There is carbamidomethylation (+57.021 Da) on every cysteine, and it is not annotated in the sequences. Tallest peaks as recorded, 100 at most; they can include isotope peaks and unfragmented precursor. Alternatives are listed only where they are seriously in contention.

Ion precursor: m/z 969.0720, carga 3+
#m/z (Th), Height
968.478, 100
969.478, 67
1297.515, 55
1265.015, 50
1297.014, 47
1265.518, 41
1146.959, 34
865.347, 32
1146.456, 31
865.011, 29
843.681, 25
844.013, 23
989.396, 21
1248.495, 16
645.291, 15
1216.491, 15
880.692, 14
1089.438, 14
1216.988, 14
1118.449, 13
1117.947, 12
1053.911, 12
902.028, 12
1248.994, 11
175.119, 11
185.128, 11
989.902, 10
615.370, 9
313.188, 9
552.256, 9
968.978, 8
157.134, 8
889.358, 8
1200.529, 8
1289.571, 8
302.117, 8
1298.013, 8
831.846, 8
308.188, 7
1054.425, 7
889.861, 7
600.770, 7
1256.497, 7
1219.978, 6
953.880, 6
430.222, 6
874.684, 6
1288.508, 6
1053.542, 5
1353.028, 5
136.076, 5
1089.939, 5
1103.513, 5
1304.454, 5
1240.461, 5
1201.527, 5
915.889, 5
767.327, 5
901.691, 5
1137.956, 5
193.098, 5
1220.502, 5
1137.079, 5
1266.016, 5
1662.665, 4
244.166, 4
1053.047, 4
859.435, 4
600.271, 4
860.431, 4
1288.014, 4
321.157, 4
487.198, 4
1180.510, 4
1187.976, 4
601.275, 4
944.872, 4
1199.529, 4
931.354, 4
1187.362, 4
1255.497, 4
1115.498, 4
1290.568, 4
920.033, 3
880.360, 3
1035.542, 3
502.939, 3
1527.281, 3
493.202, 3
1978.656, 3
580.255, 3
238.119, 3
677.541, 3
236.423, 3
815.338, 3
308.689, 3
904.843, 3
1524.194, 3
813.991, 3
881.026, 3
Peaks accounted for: 175.119 (y(1)); 615.370 (y(6)); 308.188 (y(6)(2+)); 859.435 (y(8)); 430.222 (y(8)(2+)); 1103.513 (y(10)); 552.256 (y(10)(2+)); 1289.571 (y(12)); 645.291 (y(12)(2+)); 767.327 (y(14)(2+)); 1662.665 (y(15)); 831.846 (y(15)(2+)); 889.358 (y(16)(2+)); 953.880 (y(17)(2+)); 989.396 (y(18)(2+)); 1053.911 (y(19)(2+)); 1089.438 (y(20)(2+)); 1117.947 (y(21)(2+)); 1146.456 (y(22)(2+)); 1219.978 (y(23)(2+)); 1248.495 (y(24)(2+)); 1297.014 (y(25)(2+)); 865.011 (y(25)(3+)); 185.128 (b(2)); 313.188 (b(3)); 1200.529 (y(11)-H2O); 600.770 (y(11)-H2O(2+)); 880.360 (y(16)-H2O(2+)); 944.872 (y(17)-H2O(2+)); 1137.956 (y(22)-NH3(2+)); 1187.976 (y(23)-CH4SO(2+)); 1216.491 (y(24)-CH4SO(2+)); 1265.015 (y(25)-CH4SO(2+)); 1288.014 (y(25)-H2O(2+)); 157.134 (a(2)); 302.117 (int. PGM(ox)); 487.198 (int. PGM(ox)GGA); 308.689 (y(6)(2+) 13C); 601.275 (y(11)-H2O(2+) 13C); 860.431 (y(8) 13C); 865.347 (y(25)(3+) 13C); 889.861 (y(16)(2+) 13C); 989.902 (y(18)(2+) 13C); 1089.939 (y(20)(2+) 13C); 1118.449 (y(21)(2+) 13C); 1146.959 (y(22)(2+) 13C); 1201.527 (y(11)-H2O 13C); 1216.988 (y(24)-CH4SO(2+) 13C); 1248.994 (y(24)(2+) 13C); 1265.518 (y(25)-CH4SO(2+) 13C); 1266.016 (y(25)-CH4SO(2+) 13C2); 1288.508 (y(25)-H2O(2+) 13C); 1290.568 (y(12) 13C); 1297.515 (y(25)(2+) 13C); 1298.013 (y(25)(2+) 13C2)
Proposed sequence: LAQPGM(ox)GGAEAEDEEDADEDEDAAAARR
Confidence in the match: 0.99
Modified residues: oxidation on M6; Chemical formula: C113H177N35O53S; Calculated mass: 2904.1952 Da; Backbone bonds with an ion: 18 of 27; Protein: Dapper homolog 3 (DACT3, Q96B18); Residues: 47-74; Protein's organism: Homo sapiens; Order not shown by the fragments: L1-A2, E15-D16, A17-D18, E19-D20, E21-D22, A23-R27

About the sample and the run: Taxonomy: Homo sapiens. Sample conditions: clinical group: histologically normal; time: fetal; material: gut; extract: basic reversed-phase peptide fractionation; method: basic reversed-phase fractionation, LTQ Orbitrap Elite; fraction: 11. Protease: trypsin. The fragmentation method was HCD.